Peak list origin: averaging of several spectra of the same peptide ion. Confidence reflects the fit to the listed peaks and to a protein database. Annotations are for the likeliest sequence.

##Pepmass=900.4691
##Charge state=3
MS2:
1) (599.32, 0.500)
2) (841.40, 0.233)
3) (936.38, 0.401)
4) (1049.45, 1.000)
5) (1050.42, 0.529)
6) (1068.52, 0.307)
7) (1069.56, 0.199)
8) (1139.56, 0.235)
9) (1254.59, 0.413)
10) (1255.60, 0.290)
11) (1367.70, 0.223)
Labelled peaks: y5 = 599.32, y7 = 841.40, b8 = 936.38, b9 = 1049.45, b9 iso1 = 1050.42, y9 = 1068.52, y9 iso1 = 1069.56, y10 = 1139.56, y11 = 1254.59, y11 iso1 = 1255.60, y12 = 1367.70
Likeliest peptide: TKEYGEDLLPSVLDALNEIAFHPK
Match confidence: probable, 90%
Molecular formula: C123H191N29O39
Calculated monoisotopic mass: 2698.3854 Da
Share of listed intensity explained: 100%
Cleavages seen: 8 of 23

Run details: The sample was obtained from Zea mays. Fragmentation method: HCD. Fragment m/z values are accurate only to about 0.5.